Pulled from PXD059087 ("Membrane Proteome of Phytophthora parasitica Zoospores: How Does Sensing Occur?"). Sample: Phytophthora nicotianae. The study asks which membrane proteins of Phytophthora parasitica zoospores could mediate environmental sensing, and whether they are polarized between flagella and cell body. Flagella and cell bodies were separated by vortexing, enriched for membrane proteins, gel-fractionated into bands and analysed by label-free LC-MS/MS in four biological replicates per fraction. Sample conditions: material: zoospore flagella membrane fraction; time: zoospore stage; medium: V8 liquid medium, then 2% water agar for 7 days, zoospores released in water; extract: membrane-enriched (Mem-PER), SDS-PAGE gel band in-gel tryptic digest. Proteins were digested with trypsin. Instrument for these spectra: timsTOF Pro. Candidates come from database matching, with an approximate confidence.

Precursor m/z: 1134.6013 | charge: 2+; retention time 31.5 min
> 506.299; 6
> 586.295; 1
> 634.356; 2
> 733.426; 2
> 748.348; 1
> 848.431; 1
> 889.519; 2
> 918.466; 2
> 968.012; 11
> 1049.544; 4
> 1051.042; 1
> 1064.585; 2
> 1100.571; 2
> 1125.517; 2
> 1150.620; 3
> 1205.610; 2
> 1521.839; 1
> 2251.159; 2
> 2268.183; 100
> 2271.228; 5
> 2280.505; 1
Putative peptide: VAYPDTTVASLSSSGVVQPVYK
Match confidence: 0.90
Modifications: none; Calculated monoisotopic mass: 2267.1685 Da; Explained intensity: 90%; Bond coverage: 10 of 21; Measured neutral mass: 2267.188 Da; Order taken from the database: V1-A2, P4-T7, V8-A9, S10-L11, G15-V16, P19-K22
Annotation: y4+ 506.30; y5+ 634.36; y6+ 733.43; b7+ 748.35; y8+ 889.52; b9+ 918.47; y19++ 968.01; y20++ 1049.54; b11-H2O+ 1100.57; y11+ 1150.62; b12+ 1205.61; parent+ 2268.18